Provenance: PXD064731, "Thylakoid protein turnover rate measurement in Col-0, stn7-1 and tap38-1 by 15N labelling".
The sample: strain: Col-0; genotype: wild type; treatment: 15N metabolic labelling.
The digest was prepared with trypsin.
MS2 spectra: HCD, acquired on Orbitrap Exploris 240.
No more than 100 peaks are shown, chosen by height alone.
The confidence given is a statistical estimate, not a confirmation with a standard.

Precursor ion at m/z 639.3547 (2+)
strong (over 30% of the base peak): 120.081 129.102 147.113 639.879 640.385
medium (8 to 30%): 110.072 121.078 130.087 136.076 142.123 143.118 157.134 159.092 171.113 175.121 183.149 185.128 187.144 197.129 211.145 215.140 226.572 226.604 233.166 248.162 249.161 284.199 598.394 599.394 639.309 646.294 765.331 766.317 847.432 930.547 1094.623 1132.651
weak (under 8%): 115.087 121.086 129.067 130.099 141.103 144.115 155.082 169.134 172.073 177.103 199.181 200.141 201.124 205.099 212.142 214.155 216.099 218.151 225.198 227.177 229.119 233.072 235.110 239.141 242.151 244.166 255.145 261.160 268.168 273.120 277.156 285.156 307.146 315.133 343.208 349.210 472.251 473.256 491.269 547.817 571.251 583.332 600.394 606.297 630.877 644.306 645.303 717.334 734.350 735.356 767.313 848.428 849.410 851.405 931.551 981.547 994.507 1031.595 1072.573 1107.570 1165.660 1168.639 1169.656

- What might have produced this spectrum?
  GLLFLQDLAC(cam)K
Confidence: high

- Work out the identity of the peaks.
  120.081 immonium F; 121.086 immonium F M+1; 129.102 y1-H2O; 130.087 y1-NH3; 143.118 a2; 147.113 y1; 171.113 b2; 284.199 b3; 307.146 y2; 473.256 y4-H2O; 491.269 y4; 606.297 y5; 717.334 y6-NH3; 734.350 y6; 735.356 y6 M+1; 847.432 y7; 848.428 y7 M+1; 994.507 y8; 1107.570 y9

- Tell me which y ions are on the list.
  y1, y2, y4, y5, y6, y7, y8 and y9.

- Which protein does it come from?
  Reticulon-like protein B8 (RTNLB8, Q9SS37), residues 150 to 160.